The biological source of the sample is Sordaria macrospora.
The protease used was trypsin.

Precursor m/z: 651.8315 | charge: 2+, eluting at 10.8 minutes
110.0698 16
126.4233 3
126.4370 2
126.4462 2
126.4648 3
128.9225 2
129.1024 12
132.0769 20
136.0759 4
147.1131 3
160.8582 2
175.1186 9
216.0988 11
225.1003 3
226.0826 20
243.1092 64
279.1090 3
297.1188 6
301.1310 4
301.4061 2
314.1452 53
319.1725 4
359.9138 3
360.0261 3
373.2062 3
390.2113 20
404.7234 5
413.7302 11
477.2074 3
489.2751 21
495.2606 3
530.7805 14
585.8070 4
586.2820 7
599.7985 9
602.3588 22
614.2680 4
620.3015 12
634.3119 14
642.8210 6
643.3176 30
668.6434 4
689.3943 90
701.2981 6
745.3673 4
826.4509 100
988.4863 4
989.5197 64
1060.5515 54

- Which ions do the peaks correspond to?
  175.1186 [y1+]; 319.1725 [y3+]; 390.2113 [y4+]; 489.2751 [y5+]; 602.3588 [y6+]; 689.3943 [y7+]; 826.4509 [y8+]; 413.7302 [y8++]; 989.5197 [y9+]; 495.2606 [y9++]; 1060.5515 [y10+]; 530.7805 [y10++]; 243.1092 [b2+]; 314.1452 [b3+]; 477.2074 [b4+]; 614.2680 [b5+]; 701.2981 [b6+]; 404.7234 [y8-H2O++]; 585.8070 [y11-H2O++]; 225.1003 [b2-H2O+]; 226.0826 [b2-NH3+]; 297.1188 [b3-NH3+]; 642.8210 [parent-H2O++]; 643.3176 [parent-NH3++]; 216.0988 [ASG internal]; 301.1310 [YH internal]; 110.0698 [H immonium]; 136.0759 [Y immonium]

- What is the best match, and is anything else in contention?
  NQAYHSIVASGR
Assignment confidence: high, 99%